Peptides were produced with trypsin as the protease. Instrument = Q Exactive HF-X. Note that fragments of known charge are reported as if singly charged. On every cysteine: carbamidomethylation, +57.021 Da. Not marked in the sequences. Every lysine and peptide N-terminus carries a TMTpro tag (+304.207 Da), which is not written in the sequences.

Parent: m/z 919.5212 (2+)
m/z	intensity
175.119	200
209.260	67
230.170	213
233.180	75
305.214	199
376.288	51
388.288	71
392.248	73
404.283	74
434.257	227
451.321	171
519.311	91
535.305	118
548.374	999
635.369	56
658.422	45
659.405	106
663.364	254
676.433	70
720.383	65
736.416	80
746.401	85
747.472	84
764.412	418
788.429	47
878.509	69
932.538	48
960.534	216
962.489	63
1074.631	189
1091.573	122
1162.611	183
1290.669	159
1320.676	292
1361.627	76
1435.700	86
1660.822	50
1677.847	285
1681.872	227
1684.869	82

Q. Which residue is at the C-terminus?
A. The residue is lysine (K).

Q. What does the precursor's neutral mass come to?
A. 1837.028 Da [(m/z − 1.00728) × 2].

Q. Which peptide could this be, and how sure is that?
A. ETQTPVMAQPK
How sure: 99%

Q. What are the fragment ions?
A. 305.214 tag ion | 434.257 b1 | 451.321 y1 | 535.305 b2 | 548.374 y2 | 635.369 a3 | 658.422 y3-H2O | 659.405 y3-NH3 | 663.364 b3 | 676.433 y3 | 736.416 a4 | 746.401 b4-H2O | 747.472 y4 | 764.412 b4 | 878.509 y5 | 932.538 a6 | 960.534 b6 | 1074.631 y7 | 1091.573 b7 | 1162.611 b8 | 1290.669 b9